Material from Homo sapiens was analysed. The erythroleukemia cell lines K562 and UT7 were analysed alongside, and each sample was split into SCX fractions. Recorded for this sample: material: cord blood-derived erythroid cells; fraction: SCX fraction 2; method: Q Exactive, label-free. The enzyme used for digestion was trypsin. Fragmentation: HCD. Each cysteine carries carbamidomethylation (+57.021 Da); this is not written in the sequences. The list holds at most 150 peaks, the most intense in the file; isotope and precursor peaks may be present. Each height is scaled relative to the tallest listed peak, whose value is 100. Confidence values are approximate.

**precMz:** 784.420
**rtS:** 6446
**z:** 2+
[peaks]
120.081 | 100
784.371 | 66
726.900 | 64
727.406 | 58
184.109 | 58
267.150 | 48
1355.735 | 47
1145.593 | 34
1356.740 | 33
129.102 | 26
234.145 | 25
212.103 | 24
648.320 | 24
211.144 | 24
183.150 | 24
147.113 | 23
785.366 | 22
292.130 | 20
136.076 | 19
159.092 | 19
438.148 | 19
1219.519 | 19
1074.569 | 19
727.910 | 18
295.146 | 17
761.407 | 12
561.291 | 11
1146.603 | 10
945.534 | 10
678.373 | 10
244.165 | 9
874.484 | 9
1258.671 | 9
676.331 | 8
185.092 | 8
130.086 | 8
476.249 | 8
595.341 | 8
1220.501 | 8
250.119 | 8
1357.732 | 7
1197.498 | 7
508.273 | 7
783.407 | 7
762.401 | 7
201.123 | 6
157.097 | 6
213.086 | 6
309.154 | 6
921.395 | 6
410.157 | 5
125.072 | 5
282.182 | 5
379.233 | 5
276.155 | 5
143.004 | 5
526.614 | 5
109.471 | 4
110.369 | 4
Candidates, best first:
#1 NPPLAEALLSGDLEK selected as M+1 | 90%
Modifications: none; Molecular formula: C69H115N17O24; Share of listed intensity explained: 58%; Source protein: Protein DDI1 homolog 2 (DDI2, Q5TDH0); Protein positions: 156-170; Species: Homo sapiens; Order not shown by the fragments: G11-L13
Peak identities: y1-H2O at 129.102; y1-NH3 at 130.086; y1 at 147.113; PL-CO internal at 183.150; a2 at 184.109; LS internal at 201.123; PL internal at 211.144; b2 at 212.103; y2 at 276.155; PLA internal at 282.182; b3-NH3 at 292.130; b3 at 309.154; PPLA internal at 379.233; b5-NH3 at 476.249; PPLAE internal at 508.273; y5 at 561.291; PLAEAL internal at 595.341; y6 at 648.320; b7-NH3 at 676.331; y13^2 at 678.373; y14^2 at 726.900; y14^2+i at 727.406; y14^2+2i at 727.910; y7 at 761.407; y8 at 874.484; y9 at 945.534; y10 at 1074.569; y11 at 1145.593; y11+i at 1146.603; y12 at 1258.671; y13 at 1355.735; y13+i at 1356.740; y13+2i at 1357.732